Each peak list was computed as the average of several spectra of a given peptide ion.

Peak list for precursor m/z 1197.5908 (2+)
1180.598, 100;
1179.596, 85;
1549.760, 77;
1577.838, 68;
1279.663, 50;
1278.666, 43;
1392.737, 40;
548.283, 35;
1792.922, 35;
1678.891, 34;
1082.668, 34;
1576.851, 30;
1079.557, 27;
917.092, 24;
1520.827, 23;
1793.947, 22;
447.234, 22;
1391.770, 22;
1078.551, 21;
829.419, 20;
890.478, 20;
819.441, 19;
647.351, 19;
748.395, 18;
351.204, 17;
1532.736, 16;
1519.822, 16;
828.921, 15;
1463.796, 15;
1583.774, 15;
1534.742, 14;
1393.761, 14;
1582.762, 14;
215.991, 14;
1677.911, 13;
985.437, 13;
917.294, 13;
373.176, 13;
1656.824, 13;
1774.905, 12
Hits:
* ASDVTQN[Deamidated]TGGALVTSTAATVTGTNR (99%)
Chemical formula: C96H164N30O41
Calculated mass: 2393.1670 Da
Intensity explained: 59%
Order taken from the database: A1-V4, T5-Q6, G10-A11, S15-T16, G22-R25
Peaks accounted for: 447.23: y4, 548.28: y5, 647.35: y6, 748.40: y7, 819.44: y8, 890.48: y9, 1078.55: y11, 1179.60: y12, 1278.67: y13, 1391.77: y14, 1519.82: y16, 1576.85: y17, 1677.91: y18, 1792.92: y19, 373.18: b4, 1774.91: y19-H2O, 985.44: b11-H2O, 1079.56: y11 iso1, 1180.60: y12 iso1, 1279.66: y13 iso1, 1520.83: y16 iso1, 1793.95: y19 iso1

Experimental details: This one is from Escherichia coli. Fragmentation | HCD.